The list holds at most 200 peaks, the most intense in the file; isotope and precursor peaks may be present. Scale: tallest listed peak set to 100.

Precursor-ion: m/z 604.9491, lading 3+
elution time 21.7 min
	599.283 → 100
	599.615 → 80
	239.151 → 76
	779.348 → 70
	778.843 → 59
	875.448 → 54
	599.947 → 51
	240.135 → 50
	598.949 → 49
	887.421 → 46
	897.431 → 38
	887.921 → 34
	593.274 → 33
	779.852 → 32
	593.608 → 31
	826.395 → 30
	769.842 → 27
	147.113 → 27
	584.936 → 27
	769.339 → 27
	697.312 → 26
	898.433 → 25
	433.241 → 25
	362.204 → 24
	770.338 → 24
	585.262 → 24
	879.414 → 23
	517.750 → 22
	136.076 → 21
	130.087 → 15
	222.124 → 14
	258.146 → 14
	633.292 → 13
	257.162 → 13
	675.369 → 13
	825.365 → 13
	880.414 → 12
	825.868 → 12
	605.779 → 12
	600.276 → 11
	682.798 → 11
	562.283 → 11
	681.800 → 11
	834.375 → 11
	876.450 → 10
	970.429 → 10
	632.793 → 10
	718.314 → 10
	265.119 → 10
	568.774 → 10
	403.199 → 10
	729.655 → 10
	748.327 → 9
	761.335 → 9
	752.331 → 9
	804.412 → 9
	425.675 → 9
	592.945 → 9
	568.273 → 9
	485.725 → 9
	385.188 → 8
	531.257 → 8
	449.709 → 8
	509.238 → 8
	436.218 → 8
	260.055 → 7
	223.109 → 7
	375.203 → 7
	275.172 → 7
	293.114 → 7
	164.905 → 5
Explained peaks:
y1-17: 130.087
imm Y: 136.076
y1: 147.113
b2-18: 239.151
b2-17: 240.135
b2: 257.162
y2-17: 258.146
E[+21.9819]L internal: 265.119
y2: 275.172
YE internal: 293.114
y3: 362.204
b3-17: 403.199
y4: 433.241
b7-18^2: 449.709
y9-17^2: 509.238
y9^2: 517.750
b4-18: 531.257
y5: 562.283
y10^2: 568.273
y10^2 M+1: 568.774
parent-18^3: 598.949
parent-17^3: 599.283
parent-17^3 M+1: 599.615
parent-17^3 M+2: 599.947
parent-17^3 M+3: 600.276
y11^2: 632.793
y11^2 M+1: 633.292
y6: 675.369
b11-18^2: 681.800
y12^2: 697.312
y13^2: 778.843
y13^2 M+1: 779.348
y13^2 M+2: 779.852
b14-17^2: 825.365
b14-17^2 M+1: 825.868
y7: 826.395
y14-17^2: 834.375
y8-18: 879.414
y8-18 M+1: 880.414
y8: 897.431
y8 M+1: 898.433
b8-17: 970.429
Peptide call: QKYEETHAELEASQK with a sodium ion in place of a proton (+21.982 Da); the site is not settled
Probability: 90%
Other candidates: nothing close

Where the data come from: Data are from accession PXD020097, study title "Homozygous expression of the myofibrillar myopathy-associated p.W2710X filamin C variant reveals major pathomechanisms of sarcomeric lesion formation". The analysed material came from Mus musculus. Sample conditions: material: soleus muscle fiber sarcoplasm, laser-microdissected; extract: tryptic digest. Digestion protease: trypsin. Measured on Q Exactive.